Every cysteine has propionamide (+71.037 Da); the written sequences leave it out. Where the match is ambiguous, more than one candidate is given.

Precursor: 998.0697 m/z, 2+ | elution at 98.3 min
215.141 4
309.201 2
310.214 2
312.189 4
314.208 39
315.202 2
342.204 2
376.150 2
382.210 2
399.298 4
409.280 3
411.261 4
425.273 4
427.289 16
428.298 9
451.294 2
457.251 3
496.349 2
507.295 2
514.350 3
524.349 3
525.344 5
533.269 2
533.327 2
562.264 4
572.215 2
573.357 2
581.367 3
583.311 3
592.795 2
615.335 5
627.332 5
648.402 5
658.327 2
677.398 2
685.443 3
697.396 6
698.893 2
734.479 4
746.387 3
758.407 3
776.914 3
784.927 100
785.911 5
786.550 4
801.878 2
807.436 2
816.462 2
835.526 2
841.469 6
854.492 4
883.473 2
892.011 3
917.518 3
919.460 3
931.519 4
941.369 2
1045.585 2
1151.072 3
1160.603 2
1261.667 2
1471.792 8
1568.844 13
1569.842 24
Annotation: 685.443: y6, 816.462: y7, 917.518: y8, 1045.585: y9, 1160.603: y10, 1261.667: y11, 1471.792: y13, 1568.844: y14, 784.927: y14(2+), 841.469: y15(2+), 215.141: b2, 314.208: b3, 427.289: b4, 524.349: b5, 734.479: b7, 835.526: b8, 409.280: b4-H2O, 399.298: a4, 496.349: a5, 310.214: internal-VLP, 312.189: internal-PLT, 1569.842: y14 isotope
Peptide call: TIVLPPLTDQTMIGNLLR (prob. 0.99)
Elemental formula: C89H155N23O26S; Intensity explained: 66%; Cleavages seen: 10 of 17; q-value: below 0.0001; From protein: Protein unc-13 homolog A (UNC13A, Q9UPW8); Taxon: Homo sapiens; Precursor neutral mass: 1994.125 Da

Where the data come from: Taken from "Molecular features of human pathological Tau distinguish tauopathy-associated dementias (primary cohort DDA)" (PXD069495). Derived from Homo sapiens. The sample: material: cerebral cortex; clinical group: chronic traumatic encephalopathy; extract: sarkosyl-insoluble fraction. The enzyme used for digestion was trypsin. MS instrument: timsTOF Pro.